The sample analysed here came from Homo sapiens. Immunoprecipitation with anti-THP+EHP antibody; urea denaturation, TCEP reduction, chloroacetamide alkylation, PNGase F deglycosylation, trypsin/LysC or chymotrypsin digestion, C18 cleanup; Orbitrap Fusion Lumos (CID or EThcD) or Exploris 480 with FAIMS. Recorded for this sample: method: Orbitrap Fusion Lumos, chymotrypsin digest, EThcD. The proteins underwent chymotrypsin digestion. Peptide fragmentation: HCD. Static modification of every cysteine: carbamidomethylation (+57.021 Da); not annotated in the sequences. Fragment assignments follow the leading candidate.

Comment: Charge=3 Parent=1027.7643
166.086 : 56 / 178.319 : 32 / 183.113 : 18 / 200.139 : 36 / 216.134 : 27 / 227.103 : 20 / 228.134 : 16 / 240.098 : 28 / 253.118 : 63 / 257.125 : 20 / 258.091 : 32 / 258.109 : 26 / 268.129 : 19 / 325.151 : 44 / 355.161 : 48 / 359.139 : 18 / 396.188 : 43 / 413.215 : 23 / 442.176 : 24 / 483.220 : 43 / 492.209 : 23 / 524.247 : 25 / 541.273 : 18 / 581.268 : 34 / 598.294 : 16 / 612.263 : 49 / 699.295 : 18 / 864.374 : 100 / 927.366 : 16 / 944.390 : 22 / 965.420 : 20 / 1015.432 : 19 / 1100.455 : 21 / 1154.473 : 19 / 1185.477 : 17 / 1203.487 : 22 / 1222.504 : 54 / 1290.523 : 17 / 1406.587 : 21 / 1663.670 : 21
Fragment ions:
864.374 y7+
253.118 y2+
166.086 y1+
1222.504 y10+
612.263 internal PEQQE
355.161 internal PEQ
325.151 b4-NH3+
396.188 b5-NH3+
483.220 internal PEQQ
200.139 a2+
581.268 b7-NH3+
258.091 internal PC
240.098 internal EQ-H2O
216.134 internal SK
258.109 internal EQ
524.247 b6-NH3+
442.176 internal PCPS
413.215 b5+
492.209 y4-H2O+
1203.487 b12+
944.390 b10+
1406.587 y12+
1663.670 y14+
1100.455 b21-H2O++
257.125 internal QQ
227.103 internal PE
965.420 y8+
268.129 b3-NH3+
699.295 internal PEQQES
541.273 b6+
359.139 internal PCT
1290.523 b13+
1185.477 b12-H2O+
598.294 b7+
228.134 b2+
927.366 b10-NH3+
Best hit: QVGGAQGCGECVSKPCPSPCTPEQQESF [0.99]
Molecular formula: C124H193N37O47S4
Matched intensity: 93%
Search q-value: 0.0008
Protein match: IgGFc-binding protein (FCGBP, Q9Y6R7)
Order not shown by the fragments: Q1-V2, G3-A5, C8-E10, C11-V12, P15-C16, P17-S18, P19-C20, P22-E26